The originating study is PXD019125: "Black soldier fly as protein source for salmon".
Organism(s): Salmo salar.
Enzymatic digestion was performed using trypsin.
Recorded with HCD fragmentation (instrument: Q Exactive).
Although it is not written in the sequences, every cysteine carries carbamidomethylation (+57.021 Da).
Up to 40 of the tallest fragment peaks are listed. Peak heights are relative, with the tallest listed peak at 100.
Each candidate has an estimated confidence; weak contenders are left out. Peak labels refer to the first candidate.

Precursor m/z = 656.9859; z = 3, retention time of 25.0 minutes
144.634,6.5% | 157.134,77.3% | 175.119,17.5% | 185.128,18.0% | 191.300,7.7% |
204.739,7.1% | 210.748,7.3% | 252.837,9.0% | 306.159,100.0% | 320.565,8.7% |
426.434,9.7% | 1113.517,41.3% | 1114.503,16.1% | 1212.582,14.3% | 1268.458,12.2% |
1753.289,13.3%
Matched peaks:
175.119,y1 +R
306.159,y2 +M
1113.517,y9
1212.582,y10 +V
185.128,b2 +AL
157.134,a2
Best candidate: ALEDEAKVHEQQVADMR
Posterior probability: 0.90
PTMs: none; Chemical formula: C81H133N25O30S; Mass error: -0.6 ppm; Explained intensity: 73%; Bonds covered: 5 of 16; Source protein: Myosin-9 (LOC106586497, A0ABM3DVN7); Precursor neutral mass: 1967.936 Da; Order not fixed by the main ion series: A1-L2, E3-K7, H9-D15